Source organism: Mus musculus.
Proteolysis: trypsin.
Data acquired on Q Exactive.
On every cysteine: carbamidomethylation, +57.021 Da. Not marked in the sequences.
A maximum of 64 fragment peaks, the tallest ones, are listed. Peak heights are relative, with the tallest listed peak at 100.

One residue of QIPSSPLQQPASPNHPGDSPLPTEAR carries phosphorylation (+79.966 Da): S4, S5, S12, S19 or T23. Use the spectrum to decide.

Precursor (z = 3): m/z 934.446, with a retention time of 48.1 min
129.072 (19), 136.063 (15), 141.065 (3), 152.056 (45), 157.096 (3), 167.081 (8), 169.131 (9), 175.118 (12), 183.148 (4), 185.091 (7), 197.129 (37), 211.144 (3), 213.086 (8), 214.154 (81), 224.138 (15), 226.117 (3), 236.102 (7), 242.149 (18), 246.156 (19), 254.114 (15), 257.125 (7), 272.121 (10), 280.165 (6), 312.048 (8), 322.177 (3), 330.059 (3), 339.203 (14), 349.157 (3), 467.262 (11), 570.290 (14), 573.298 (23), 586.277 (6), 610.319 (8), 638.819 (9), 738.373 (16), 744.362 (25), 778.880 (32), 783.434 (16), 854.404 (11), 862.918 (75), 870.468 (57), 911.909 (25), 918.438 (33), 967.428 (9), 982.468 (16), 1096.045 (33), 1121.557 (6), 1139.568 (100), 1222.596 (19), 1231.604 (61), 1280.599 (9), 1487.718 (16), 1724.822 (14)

b6+ at 610.319 and y17++ at 911.909 will fit S12 but will not fit S5. Compatible with y14++ at 744.362, y8+ at 870.468 and y14+ at 1487.718: S12. Not compatible: S19. There is a fit between b6+ at 610.319 and y17++ at 911.909 and S12, and none between b6+ at 610.319 and y17++ at 911.909 and S4. It is on S12, making the peptide QIPSSPLQQPAS(ph)PNHPGDSPLPTEAR.

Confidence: very high, 99%
Marked peaks: 175.118 y1+; 246.156 y2+; 573.298 y5+; 783.434 y7+; 870.468 y8+; 1139.568 y11+; 570.290 y11++; 638.819 y12++; 1487.718 y14+; 744.362 y14++; 911.909 y17++; 1280.599 y24++; 242.149 b2+; 339.203 b3+; 610.319 b6+; 1121.557 y11-H2O+; 778.880 y15-H3PO4++; 1724.822 y17-H3PO4+; 862.918 y17-H3PO4++; 967.428 y18-NH3++; 1096.045 y21-H3PO4++; 1231.604 y24-H3PO4++; 224.138 b2-H2O+; 322.177 b3-NH3+; 214.154 a2+; 157.096 int(PS-CO); 167.081 int(PS-H2O); 183.148 int(IP-CO); 185.091 int(PS); 211.144 int(IP); 226.117 int(QP); 257.125 int(QQ); 467.262 int(PLQQ)